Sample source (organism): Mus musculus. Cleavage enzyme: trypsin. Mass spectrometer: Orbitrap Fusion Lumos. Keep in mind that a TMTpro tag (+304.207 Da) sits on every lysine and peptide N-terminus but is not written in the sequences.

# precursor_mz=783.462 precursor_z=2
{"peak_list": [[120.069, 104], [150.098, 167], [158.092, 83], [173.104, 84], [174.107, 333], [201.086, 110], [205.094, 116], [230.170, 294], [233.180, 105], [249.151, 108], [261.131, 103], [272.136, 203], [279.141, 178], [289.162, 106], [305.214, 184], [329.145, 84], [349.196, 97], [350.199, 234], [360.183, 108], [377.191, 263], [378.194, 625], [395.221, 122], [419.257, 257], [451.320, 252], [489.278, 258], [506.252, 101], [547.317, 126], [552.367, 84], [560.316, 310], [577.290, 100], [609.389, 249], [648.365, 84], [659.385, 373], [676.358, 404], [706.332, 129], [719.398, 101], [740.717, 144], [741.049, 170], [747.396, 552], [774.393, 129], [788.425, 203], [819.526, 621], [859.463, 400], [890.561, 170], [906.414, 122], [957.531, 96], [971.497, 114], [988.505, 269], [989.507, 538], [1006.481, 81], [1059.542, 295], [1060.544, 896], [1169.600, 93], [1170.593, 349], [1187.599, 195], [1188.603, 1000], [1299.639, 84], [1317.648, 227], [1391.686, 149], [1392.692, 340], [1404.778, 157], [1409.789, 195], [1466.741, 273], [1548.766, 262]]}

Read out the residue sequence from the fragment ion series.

With a charge of 2+, the precursor at m/z 783.462 amounts to 1564.909 Da as a neutral molecule.

Here is the y series, read from the C-terminus and starting from water plus a proton (19.018):
y1 451.320: +432.302 = K(+304.21)
y2 552.367: +101.047 = T
y3 609.389: +57.022 = G
y5 819.526: +210.137 = perhaps L/I + P (order unknown)
y6 890.561: +71.035 = A
From the last y ion to the whole peptide (MH+): 675.36 = a stretch that the mass alone does not identify

The b series goes from the N-terminus, and its starting value is a proton (1.007):
b1 419.257: +418.250 = N with the terminal +304.21
b2 547.317: +128.060 = Q
b3 676.358: +129.041 = E
b4 747.396: +71.038 = A
b6 957.531: +210.135 = perhaps L/I + P (order unknown)
The last b ion falls 590.38 short of MH+ minus water, which corresponds to a stretch that the mass alone does not identify

Sequence with mass gaps: NQEA[210.135 Da]GTK.

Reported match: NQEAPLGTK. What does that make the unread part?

PL weighs 210.137, for the gap of 210.135.
The peptide's calculated mass is 1564.907 Da.

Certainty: confident
Identified fragments: intact tag at 305.214, b1 at 419.257, y1 at 451.320, b2 at 547.317, y2 at 552.367, y3 at 609.389, a3 at 648.365, b3 at 676.358, a4 at 719.398, b4 at 747.396, y5 at 819.526, y6 at 890.561, b6 at 957.531